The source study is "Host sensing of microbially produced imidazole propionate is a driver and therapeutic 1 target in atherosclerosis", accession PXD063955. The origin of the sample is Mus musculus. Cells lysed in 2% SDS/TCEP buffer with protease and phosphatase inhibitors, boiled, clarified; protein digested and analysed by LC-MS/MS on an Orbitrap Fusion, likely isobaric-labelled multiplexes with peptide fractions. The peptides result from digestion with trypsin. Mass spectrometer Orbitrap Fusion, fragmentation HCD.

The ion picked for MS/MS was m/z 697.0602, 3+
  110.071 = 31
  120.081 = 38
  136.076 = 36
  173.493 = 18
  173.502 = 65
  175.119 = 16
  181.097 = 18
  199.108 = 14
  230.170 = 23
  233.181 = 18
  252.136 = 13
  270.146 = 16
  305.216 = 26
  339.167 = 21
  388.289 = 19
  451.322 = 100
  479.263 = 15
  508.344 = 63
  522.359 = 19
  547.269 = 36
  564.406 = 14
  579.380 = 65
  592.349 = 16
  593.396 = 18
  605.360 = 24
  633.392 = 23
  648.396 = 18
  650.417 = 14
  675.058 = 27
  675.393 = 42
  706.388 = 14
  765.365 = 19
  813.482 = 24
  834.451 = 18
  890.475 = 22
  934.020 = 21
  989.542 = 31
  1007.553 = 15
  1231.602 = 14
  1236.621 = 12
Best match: IVHELNTTVPTASFAGK[+304.2071] [0.99]
Molecular formula: C88[13C]7H154N22[15N]2O28
Calculated monoisotopic mass: 2088.1540 Da
Error: +2.3 ppm
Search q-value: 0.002
What each peak is: 110.071 is immonium H, 120.081 is immonium F, 181.097 is int. PT-H2O, 199.108 is int. PT, 252.136 is int. PTA-H2O, 270.146 is int. PTA, 305.216 is cleaved tag, 451.322 is y(1), 479.263 is b(4), 508.344 is y(2), 579.380 is y(3), 592.349 is b(5), 706.388 is b(6), 813.482 is y(5), 890.475 is b(8)-H2O, 989.542 is b(9)-H2O, 1007.553 is b(9)